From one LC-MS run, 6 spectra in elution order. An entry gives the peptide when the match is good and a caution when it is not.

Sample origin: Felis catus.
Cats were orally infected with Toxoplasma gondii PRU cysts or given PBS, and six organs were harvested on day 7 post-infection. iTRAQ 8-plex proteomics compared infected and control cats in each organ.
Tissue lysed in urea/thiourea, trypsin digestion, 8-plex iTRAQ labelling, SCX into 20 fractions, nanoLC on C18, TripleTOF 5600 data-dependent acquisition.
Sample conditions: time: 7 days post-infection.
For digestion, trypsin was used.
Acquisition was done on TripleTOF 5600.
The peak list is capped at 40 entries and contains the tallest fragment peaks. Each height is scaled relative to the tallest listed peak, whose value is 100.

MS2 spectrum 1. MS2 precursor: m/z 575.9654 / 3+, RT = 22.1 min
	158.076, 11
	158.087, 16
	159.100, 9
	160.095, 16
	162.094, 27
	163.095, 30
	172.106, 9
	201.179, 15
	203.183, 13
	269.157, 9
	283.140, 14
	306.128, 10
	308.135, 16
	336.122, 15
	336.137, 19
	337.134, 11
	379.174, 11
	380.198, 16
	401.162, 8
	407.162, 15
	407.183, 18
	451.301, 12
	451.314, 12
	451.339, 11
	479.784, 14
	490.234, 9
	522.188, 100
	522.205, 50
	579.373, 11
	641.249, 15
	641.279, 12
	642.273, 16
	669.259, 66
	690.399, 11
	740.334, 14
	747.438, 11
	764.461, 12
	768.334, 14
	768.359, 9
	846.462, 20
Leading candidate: not identified

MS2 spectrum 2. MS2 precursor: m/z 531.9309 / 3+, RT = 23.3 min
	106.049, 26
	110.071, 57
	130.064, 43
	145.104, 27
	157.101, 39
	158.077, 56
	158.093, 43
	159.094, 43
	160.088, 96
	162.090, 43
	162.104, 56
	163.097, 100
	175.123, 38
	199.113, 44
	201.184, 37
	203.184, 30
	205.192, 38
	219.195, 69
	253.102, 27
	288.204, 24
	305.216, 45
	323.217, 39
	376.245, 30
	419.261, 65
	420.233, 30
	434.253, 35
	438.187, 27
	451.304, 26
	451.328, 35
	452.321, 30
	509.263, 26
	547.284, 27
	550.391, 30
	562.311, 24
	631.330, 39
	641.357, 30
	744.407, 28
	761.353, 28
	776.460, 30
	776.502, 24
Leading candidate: not identified

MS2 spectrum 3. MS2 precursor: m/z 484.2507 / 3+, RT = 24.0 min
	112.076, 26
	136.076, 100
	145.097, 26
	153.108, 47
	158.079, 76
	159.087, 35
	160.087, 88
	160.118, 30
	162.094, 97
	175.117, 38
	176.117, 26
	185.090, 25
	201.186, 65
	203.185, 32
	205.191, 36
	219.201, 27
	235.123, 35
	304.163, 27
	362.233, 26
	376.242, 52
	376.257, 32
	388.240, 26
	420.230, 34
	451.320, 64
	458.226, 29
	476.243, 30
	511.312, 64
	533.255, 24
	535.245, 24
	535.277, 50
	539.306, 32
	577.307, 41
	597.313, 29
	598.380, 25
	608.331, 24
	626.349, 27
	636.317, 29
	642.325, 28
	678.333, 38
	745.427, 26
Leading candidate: unassigned

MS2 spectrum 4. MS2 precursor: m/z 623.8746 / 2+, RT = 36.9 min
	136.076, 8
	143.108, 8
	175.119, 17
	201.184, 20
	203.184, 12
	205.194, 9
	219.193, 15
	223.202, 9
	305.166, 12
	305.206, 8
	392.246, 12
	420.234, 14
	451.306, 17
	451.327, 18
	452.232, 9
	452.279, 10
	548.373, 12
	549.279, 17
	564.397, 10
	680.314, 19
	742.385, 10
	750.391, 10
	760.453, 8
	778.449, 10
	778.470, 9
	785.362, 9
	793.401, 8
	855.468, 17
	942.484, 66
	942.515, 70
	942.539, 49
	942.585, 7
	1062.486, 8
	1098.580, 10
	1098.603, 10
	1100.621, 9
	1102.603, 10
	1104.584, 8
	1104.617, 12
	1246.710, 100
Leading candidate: [iTRAQ8plex]-SLTQIAPGR
Confidence: long shot
Other possibilities: [iTRAQ8plex]-AARGRAANR, long shot
More than one sequence is compatible with the scan.
Assignments for the leading candidate:
y1 175.119
b1 392.246

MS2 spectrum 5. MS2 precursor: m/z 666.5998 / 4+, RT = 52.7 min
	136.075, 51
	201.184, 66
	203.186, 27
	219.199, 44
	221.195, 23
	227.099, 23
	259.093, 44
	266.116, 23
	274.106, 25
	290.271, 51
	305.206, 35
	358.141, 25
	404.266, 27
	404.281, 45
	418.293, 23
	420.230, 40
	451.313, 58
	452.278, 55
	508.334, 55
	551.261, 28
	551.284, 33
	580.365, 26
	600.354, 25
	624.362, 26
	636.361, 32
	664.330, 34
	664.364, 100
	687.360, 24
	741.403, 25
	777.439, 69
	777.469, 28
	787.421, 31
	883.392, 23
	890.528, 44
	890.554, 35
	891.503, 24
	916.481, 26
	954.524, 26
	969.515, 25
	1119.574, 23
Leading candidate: no peptide assigned

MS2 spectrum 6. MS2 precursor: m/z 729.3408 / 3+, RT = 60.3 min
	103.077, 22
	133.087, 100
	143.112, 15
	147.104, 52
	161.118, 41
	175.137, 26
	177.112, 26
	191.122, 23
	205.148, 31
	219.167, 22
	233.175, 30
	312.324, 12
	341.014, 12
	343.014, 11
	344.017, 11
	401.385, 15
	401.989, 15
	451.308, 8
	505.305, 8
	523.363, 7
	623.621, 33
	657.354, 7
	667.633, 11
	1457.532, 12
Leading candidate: unidentified